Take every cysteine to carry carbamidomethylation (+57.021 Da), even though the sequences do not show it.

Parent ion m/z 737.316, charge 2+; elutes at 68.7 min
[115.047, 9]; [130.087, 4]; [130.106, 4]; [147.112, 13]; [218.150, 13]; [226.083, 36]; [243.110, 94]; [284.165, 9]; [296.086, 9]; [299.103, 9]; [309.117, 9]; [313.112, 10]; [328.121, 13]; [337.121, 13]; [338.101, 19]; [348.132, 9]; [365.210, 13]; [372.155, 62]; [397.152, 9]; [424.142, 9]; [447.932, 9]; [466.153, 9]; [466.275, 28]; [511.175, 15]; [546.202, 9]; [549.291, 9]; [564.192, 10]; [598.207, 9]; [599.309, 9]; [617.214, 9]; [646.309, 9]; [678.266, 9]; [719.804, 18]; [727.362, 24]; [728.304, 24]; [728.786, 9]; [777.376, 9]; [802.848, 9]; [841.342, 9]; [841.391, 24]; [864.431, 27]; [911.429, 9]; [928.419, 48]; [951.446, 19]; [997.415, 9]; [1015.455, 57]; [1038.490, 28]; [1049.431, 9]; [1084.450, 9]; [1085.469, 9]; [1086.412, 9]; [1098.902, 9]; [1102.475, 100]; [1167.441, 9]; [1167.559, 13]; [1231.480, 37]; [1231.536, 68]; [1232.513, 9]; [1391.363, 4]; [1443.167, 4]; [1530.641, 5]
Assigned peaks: y1+ at 147.11, y2+ at 218.15, y4+ at 466.28, y7+ at 841.39, y8+ at 928.42, y9+ at 1015.46, y10+ at 1102.48, y11+ at 1231.54, b2+ at 243.11, b3+ at 372.16, y1-NH3+ at 130.09, y10-CH4SO+ at 1038.49, y10-NH3+ at 1085.47, b2-NH3+ at 226.08, precursor-H2O++ at 728.30
Sequence: NQESSSNNM(ox)TFAK (confidence 0.99)
Mods: oxidation on M9 | Matched intensity: 54% | Bond coverage: 8 of 12 | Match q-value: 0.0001 | Precursor neutral mass: 1472.617 Da | Order taken from the database: N1-Q2, N7-M9, T10-F11

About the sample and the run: The sample derives from Arabidopsis thaliana. Protease for the digest: trypsin. The spectra were recorded on TripleTOF 5600.